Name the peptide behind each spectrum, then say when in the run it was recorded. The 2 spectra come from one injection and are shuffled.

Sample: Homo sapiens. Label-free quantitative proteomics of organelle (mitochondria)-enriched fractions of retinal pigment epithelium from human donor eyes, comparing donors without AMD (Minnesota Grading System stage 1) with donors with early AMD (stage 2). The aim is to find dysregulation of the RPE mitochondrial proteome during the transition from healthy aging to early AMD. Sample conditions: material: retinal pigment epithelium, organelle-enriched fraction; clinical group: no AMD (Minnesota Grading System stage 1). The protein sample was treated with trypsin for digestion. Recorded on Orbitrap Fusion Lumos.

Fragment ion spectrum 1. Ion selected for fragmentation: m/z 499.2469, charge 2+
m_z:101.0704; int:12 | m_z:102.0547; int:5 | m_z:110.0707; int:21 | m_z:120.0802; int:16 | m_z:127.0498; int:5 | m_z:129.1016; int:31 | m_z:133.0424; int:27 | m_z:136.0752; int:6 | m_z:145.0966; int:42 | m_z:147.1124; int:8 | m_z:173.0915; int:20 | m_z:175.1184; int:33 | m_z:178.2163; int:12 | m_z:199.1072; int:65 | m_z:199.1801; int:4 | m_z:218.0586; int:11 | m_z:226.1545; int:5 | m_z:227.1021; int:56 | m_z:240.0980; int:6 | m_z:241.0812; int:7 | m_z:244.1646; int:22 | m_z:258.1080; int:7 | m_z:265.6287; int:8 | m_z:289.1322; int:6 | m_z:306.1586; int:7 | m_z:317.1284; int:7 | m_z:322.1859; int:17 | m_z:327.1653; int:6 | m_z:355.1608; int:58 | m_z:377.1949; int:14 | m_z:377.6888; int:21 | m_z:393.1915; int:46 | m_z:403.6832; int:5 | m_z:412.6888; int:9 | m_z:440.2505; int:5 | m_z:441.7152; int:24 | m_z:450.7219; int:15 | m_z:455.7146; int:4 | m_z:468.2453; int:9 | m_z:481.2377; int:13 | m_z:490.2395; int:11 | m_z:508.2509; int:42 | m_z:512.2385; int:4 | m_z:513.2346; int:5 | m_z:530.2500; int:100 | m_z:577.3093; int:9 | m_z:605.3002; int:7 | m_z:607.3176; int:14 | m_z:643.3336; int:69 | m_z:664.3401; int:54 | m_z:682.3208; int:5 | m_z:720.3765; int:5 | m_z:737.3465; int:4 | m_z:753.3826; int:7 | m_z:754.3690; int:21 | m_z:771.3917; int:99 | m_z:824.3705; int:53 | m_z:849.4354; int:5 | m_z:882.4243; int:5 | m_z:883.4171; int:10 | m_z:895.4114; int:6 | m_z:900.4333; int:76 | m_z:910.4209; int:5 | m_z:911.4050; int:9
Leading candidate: PEQLHSMR (prob. 99%)
Fragment ions:
- 175.1184: y1
- 306.1586: y2
- 393.1915: y3
- 530.2500: y4
- 265.6287: y4++
- 643.3336: y5
- 771.3917: y6
- 900.4333: y7
- 450.7219: y7++
- 227.1021: b2
- 355.1608: b3
- 468.2453: b4
- 605.3002: b5
- 289.1322: y2-NH3
- 512.2385: y4-H2O
- 753.3826: y6-H2O
- 754.3690: y6-NH3
- 377.1949: y6-H2O++
- 377.6888: y6-NH3++
- 882.4243: y7-H2O
- 441.7152: y7-H2O++
- 199.1072: a2
- 327.1653: a3
- 440.2505: a4
- 577.3093: a5
- 490.2395: parent-H2O++
- 240.0980: EQ-H2O internal
- 258.1080: EQ internal
- 508.2509: EQLH internal
- 101.0704: imm. Q
- 102.0547: imm. E
- 110.0707: imm. H
tR = 31.3 min

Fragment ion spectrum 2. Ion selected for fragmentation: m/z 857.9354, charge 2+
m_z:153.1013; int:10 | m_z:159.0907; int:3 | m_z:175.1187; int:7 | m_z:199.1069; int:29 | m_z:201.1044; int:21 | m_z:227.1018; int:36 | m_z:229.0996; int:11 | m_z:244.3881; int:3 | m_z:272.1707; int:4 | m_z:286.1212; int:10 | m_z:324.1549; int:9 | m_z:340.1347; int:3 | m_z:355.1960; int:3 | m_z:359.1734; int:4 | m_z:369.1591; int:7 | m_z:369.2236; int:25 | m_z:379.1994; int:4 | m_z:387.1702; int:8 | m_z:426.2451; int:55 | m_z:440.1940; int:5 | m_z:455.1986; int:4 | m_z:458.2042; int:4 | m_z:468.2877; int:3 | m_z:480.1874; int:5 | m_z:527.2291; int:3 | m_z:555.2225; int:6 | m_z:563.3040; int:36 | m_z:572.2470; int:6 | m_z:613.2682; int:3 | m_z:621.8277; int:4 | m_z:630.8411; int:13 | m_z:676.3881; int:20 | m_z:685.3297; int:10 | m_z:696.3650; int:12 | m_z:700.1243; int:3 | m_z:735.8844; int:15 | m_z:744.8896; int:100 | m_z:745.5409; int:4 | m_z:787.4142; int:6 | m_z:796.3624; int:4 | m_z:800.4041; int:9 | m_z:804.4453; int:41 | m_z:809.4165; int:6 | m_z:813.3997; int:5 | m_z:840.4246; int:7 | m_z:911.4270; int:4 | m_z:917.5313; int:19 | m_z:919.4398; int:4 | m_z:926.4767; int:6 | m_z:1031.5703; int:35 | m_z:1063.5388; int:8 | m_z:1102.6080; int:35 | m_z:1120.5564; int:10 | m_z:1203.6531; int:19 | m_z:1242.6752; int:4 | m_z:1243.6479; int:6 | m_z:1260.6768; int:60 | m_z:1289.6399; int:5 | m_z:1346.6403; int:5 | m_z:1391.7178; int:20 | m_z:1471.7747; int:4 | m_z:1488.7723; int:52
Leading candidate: PEPMGTANIQLHGPPR (prob. 99%)
Fragment ions:
- 175.1187: y1
- 272.1707: y2
- 369.2236: y3
- 426.2451: y4
- 563.3040: y5
- 676.3881: y6
- 804.4453: y7
- 917.5313: y8
- 1031.5703: y9
- 1102.6080: y10
- 1203.6531: y11
- 1260.6768: y12
- 630.8411: y12++
- 1391.7178: y13
- 696.3650: y13++
- 1488.7723: y14
- 744.8896: y14++
- 809.4165: y15++
- 227.1018: b2
- 324.1549: b3
- 455.1986: b4
- 613.2682: b6
- 911.4270: b9
- 1289.6399: b12
- 1346.6403: b13
- 787.4142: y7-NH3
- 1242.6752: y12-H2O
- 1243.6479: y12-NH3
- 735.8844: y14-H2O++
- 800.4041: y15-H2O++
- 199.1069: a2
- 201.1044: PM-CO internal
- 229.0996: PM internal
- 286.1212: PMG internal
- 387.1702: PMGT internal
- 458.2042: PMGTA internal
- 572.2470: PMGTAN internal
tR = 131.1 min